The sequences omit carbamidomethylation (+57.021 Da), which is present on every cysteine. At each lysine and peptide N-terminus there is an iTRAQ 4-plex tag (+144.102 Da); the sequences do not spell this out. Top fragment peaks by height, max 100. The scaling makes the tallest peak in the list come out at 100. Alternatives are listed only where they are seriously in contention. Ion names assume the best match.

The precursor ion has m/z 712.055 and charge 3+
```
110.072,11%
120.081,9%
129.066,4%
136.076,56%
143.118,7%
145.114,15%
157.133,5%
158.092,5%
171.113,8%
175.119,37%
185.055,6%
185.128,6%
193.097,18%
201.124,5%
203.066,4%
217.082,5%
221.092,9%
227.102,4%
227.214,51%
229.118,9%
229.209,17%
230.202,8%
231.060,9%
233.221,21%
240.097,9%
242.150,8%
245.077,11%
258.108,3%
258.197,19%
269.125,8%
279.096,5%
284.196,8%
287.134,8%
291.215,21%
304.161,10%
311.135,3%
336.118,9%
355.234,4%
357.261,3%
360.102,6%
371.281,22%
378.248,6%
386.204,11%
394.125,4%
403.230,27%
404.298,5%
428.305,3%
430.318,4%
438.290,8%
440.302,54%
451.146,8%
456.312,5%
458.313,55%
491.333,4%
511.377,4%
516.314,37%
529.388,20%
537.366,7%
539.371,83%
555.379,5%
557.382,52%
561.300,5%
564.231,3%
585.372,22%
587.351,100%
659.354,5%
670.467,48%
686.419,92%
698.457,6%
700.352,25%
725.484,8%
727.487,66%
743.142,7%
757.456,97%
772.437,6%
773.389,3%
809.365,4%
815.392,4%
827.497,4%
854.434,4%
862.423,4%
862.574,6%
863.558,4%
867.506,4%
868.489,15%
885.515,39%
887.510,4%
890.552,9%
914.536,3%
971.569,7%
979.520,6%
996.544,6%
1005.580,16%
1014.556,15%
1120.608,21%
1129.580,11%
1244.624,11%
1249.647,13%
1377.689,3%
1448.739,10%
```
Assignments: 136.076 Y immonium | 143.118 LG-CO internal | 157.133 AI-CO internal | 158.092 y1-NH3 | 171.113 LG internal | 175.119 y1 | 185.128 AI internal | 193.097 GY-CO internal | 201.124 LS internal | 203.066 DD-CO internal | 217.082 DE-CO internal | 221.092 GY internal | 229.118 VE internal | 230.202 a1 | 231.060 DD internal | 240.097 EQ-H2O internal | 242.150 AVA internal | 245.077 DE internal | 258.108 EQ internal | 258.197 b1 | 279.096 YD internal | 284.196 VAI internal | 287.134 y2-NH3 | 304.161 y2 | 336.118 GYD internal | 355.234 AVAI internal | 360.102 DDE internal | 371.281 b2 | 386.204 y3-NH3 | 394.125 YDD internal | 403.230 y3 | 430.318 a3 | 440.302 b3-H2O | 451.146 GYDD internal | 458.313 b3 | 516.314 y4 | 539.371 b4-H2O | 557.382 b4 | 587.351 y5 | 670.467 b5 | 686.419 y6 | 727.487 b6 | 757.456 y7 | 867.506 y8-H2O | 868.489 y8-NH3 | 885.515 y8 | 890.552 b7 | 996.544 y9-H2O | 1005.580 b8 | 1014.556 y9 | 1120.608 b9 | 1129.580 y10 | 1244.624 y11 | 1249.647 b10 | 1377.689 b11 | 1448.739 b12
Sequences that fit:
1. LLSVLGYDDEQAVAIVER 0.99
Mods: only the fixed ones
Molecular formula: C92[13C]3H156N23[15N]O31
Matched intensity: 76%
Backbone bonds with an ion: 17 of 17
Species: Neisseria gonorrhoeae
Measured neutral mass: 2133.143 Da
Order not fixed by the main ion series: none

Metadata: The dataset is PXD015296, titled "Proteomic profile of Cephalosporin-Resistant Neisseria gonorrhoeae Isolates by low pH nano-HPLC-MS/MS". Sampled organism(s): Neisseria gonorrhoeae. The study compares the whole-cell proteomes of three extended-spectrum cephalosporin-resistant Neisseria gonorrhoeae clinical isolates with the susceptible reference strain ATCC 49226 to explore resistance mechanisms. All four strains were labelled with iTRAQ 4plex, mixed, and fractionated by high-pH reversed-phase chromatography before low-pH nano-LC-MS/MS. Sample conditions: material: cells; medium: GC agar; time: 20 h growth; extract: whole-cell lysate, tryptic peptides; itraq channels: reference strain ATCC 49226 (114) and three cephalosporin-resistant clinical isolates (115, 116, 117). Digest: trypsin. Measurements were performed with Q Exactive as the instrument.